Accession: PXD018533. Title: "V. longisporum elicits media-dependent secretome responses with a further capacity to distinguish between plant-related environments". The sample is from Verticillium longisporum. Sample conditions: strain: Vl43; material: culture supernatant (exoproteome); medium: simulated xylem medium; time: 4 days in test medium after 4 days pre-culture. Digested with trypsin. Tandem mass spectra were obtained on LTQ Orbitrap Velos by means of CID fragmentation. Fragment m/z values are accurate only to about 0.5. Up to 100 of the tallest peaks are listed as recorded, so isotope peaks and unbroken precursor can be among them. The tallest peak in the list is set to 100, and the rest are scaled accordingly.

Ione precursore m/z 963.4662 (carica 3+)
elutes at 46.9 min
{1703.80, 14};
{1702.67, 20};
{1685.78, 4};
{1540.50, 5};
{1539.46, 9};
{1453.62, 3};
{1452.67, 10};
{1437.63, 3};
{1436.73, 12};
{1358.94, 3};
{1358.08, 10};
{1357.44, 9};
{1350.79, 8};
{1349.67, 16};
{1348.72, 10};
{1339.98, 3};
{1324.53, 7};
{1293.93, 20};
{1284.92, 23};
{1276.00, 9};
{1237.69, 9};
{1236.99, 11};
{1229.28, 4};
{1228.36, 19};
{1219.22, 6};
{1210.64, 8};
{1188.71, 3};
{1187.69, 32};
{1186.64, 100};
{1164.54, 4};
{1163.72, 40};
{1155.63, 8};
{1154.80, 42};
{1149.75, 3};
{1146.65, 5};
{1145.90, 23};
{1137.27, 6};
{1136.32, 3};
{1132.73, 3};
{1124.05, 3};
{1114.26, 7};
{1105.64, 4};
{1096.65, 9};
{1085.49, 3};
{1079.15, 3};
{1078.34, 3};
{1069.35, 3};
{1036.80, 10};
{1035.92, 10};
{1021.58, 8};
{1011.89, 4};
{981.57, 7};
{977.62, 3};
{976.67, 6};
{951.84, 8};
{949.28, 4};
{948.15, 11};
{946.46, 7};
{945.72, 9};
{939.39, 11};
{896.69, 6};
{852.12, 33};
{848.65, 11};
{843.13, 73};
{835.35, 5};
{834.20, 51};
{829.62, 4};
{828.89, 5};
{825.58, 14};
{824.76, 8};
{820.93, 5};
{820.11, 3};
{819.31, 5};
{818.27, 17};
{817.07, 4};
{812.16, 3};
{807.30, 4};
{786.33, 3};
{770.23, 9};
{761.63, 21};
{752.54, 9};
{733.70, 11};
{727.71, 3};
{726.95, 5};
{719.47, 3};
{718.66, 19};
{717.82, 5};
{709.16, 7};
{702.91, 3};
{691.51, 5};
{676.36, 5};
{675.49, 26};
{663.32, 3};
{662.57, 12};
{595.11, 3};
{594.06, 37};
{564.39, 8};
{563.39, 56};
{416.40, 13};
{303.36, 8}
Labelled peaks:
mz,ion
416.40,y3 +LQR
563.39,y4 +F
662.57,y5 +V
848.65,y7 +DA
976.67,y8 +Q
1186.64,y10 +PI
594.06,y10++
1349.67,y11 +Y
675.49,y11++
1436.73,y12 +S
1035.92,y18++
1085.49,y19++ +V
1136.32,y20++ +T
818.27,b8
981.57,b9 +Y
1096.65,b10 +D
1210.64,b11 +N
1324.53,b12 +N
1452.67,b14 +GA
726.95,b14++
1539.46,b15 +S
770.23,b15++
1702.67,b16 +Y
852.12,b16++
1114.26,b21++
1163.72,b22++ +V
1236.99,b23++ +F
1293.93,b24++ +L
843.13,b16-H2O++
948.15,b18-H2O++
1154.80,b22-H2O++
1348.72,b25-H2O++
1357.44,b25++ or y25-H2O++
564.39,y4 M+1
819.31,b8 M+1
977.62,y8 M+1
1187.69,y10 M+1
1350.79,y11 M+1
1437.63,y12 M+1
1453.62,b14 M+1
1540.50,b15 M+1
1703.80,b16 M+1
Candidate: RTDGTSTVYDNNGASYPIQDAVFLQR (prob. 99%)
Mods: none | Monoisotopic mass: 2887.3737 Da | Matched intensity: 63% | Bond coverage: 16 of 25 | Residues whose order the peaks leave open: R1-S6, G13-A14, P17-I18, D20-A21, Q25-R26